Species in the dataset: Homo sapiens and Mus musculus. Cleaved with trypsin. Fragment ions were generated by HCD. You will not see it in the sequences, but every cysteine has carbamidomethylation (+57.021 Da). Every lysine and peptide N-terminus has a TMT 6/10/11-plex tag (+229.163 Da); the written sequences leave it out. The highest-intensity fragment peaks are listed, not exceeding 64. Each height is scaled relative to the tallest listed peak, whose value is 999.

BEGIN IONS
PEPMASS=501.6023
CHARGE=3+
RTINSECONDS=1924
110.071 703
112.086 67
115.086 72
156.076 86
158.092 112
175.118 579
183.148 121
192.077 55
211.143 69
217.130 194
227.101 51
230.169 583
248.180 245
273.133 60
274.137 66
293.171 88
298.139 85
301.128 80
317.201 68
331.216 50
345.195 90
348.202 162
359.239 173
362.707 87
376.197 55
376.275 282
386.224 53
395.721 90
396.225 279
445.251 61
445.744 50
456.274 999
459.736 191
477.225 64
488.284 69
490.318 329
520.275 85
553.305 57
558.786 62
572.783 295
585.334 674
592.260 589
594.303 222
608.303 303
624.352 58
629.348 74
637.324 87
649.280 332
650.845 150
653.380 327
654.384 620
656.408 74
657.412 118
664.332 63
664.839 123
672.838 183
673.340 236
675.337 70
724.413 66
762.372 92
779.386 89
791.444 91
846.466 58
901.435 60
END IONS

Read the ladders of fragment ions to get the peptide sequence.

The precursor m/z of 501.6023 at charge 3+ translates to a neutral mass of 1501.785 Da.

Start at 19.018 (water plus a proton) and follow the y series from the C-terminus:
y1 175.118: +156.100 = R
y3 359.239: +184.121 = perhaps A + L/I (order unknown)
y4 488.284: +129.045 = E
y5 585.334: +97.050 = P
From the final y ion to the whole peptide (MH+): 917.46 = a gap, left open

b ladder as read from the N-terminus, with a proton (1.007) as the base:
b1 317.201: +316.194 = S with the terminal +229.16
b2 477.225: +160.024 = C(+57.02)
b3 592.260: +115.035 = D
b4 649.280: +57.020 = G
b5 762.372: +113.092 = L/I

The complement of y 585.334 lies 156.09 from b 762.372: R

From these steps alone: SCDGLRPE[gap 184.121]R. Any L could be I.

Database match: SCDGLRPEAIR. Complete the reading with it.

184.121 = AI (calculated 184.121)
Its calculated mass is 1501.787 Da, and the precursor gives 1501.785.

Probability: 0.99
Fragment assignments:
imm. R-NH3 112.09
y(1)-NH3+ 158.09
y(1)+ 175.12
int(PE) 227.10
whole tag 230.17
y(5)++ 293.17
int(PEA) 298.14
b(1)+ 317.20
y(3)+ 359.24
y(6)-NH3++ 362.71
y(8)++ 456.27
b(6)++ 459.74
b(2)+ 477.23
y(4)+ 488.28
b(8)++ 572.78
y(5)+ 585.33
b(3)+ 592.26
b(9)++ 608.30
b(4)+ 649.28
b(10)++ 664.84
y(6)-NH3+ 724.41
b(5)+ 762.37
b(6)-NH3+ 901.44